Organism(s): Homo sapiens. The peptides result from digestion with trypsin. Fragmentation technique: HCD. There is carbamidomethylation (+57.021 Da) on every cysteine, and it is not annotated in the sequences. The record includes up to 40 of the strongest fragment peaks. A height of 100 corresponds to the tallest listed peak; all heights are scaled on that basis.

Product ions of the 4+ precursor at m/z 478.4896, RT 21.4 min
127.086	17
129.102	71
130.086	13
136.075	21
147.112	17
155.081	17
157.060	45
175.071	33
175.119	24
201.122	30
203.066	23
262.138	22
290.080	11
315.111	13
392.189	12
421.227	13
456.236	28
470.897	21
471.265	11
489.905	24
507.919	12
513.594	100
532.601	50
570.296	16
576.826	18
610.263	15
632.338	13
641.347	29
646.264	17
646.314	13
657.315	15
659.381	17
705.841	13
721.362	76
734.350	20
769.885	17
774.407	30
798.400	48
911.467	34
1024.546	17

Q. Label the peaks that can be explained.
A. 147.112 is y1 +K, 659.381 is y5, 774.407 is y6 +D, 911.467 is y7 +H, 456.236 is y7^2, 1024.546 is y8 +I, 576.826 is y9^2 +K, 641.347 is y10^2 +E, 721.362 is y11^2 +C, 769.885 is y12^2 +P, 513.594 is y12^3, 798.400 is y13^2 +G, 532.601 is y13^3, 570.296 is y14^3 +L, 203.066 is b2 +SD, 129.102 is y1-18, 130.086 is y1-17, 632.338 is y10-18^2, 175.071 is a2, 127.086 is internal GP-28, 155.081 is internal GP, 290.080 is internal CE, 315.111 is internal GPC

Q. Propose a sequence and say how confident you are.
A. SDLGPCEKIHDENLRK
Conf.: very strong, 99%
Alternatives: none in contention

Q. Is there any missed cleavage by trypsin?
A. 2, located after K8 and R15.